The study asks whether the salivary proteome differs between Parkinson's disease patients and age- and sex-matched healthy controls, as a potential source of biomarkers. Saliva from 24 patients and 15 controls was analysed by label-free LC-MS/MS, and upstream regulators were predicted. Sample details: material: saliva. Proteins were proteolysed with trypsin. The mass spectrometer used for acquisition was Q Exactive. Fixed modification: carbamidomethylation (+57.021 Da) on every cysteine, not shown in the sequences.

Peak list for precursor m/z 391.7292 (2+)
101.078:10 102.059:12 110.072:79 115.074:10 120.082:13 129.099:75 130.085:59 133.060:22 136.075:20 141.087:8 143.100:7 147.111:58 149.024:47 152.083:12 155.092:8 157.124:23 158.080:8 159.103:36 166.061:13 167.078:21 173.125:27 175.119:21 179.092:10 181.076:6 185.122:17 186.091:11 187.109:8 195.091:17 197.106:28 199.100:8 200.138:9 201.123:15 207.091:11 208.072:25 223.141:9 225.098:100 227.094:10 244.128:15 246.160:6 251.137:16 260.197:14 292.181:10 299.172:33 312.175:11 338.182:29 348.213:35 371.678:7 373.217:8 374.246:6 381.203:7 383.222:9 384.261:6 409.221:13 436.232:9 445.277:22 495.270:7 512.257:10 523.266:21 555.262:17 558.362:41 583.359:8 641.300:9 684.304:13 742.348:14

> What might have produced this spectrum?
SHLANIK
Confidence in the match: 99%

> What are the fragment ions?
m/z 225.098: b(2)
m/z 110.072: Imm-H
m/z 130.085: y(1)-NH3
m/z 147.111: y(1)
m/z 558.362: y(5)
m/z 348.213: y(6)++
m/z 299.172: internal-LAN
m/z 338.182: b(3)
m/z 197.106: a(2)
m/z 445.277: y(4)
m/z 523.266: b(5)
m/z 260.197: y(2)
m/z 409.221: b(4)
m/z 207.091: b(2)-H2O
m/z 223.141: y(4)++
m/z 383.222: prec-NH3++
m/z 436.232: internal-HLAN
m/z 495.270: a(5)
m/z 374.246: y(3)